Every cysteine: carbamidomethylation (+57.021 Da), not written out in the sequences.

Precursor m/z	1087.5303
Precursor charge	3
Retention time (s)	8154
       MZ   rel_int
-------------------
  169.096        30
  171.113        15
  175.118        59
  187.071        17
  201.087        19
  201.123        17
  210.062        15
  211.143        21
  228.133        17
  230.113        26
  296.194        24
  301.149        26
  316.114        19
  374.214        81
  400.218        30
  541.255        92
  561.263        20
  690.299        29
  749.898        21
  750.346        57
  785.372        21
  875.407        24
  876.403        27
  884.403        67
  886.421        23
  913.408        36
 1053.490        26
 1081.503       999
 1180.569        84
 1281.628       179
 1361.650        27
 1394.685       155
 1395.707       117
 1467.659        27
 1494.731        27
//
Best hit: MKETAESYLGEEVTQAVITVPAYFNDAQR
Match probability: 0.90
PTMs: none
Formula: C143H222N36O49S
Theoretical neutral mass: 3259.5707 Da
Precursor error: -0.5 ppm
Explained intensity: 86%
Cleavages seen: 13 of 28
From protein: Chaperone protein DnaK (dnaK, Q5LWJ6)
Taxon: Ruegeria pomeroyi
Precursor neutral mass: 3259.569 Da
Residues whose order the peaks leave open: M1-A5, S7-L9, G10-V13, T14-A16, P21-A22, F24-D26, A27-Q28
Peak identities: 169.096 -> int. PA, 171.113 -> int. LG, 175.118 -> y_1, 187.071 -> int. GE, 201.087 -> int. AE, 201.123 -> int. VT, 230.113 -> int. TQ, 301.149 -> int. TQA, 316.114 -> int. GEE, 374.214 -> y_3, 400.218 -> int. VTQA, 541.255 -> y_9++, 561.263 -> b_5, 690.299 -> b_6, 750.346 -> y_6, 875.407 -> b_16-H2O++, 884.403 -> b_16++, 913.408 -> y_7, 1053.490 -> b_9, 1081.503 -> y_9, 1180.569 -> y_10, 1281.628 -> y_11, 1394.685 -> y_12, 1467.659 -> b_13

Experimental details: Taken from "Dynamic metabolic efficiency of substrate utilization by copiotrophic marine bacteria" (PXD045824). The study covers Alteromonas macleodii and Ruegeria pomeroyi DSS-3. Peptides were produced with trypsin as the protease. The mass spectrometer was Orbitrap Fusion.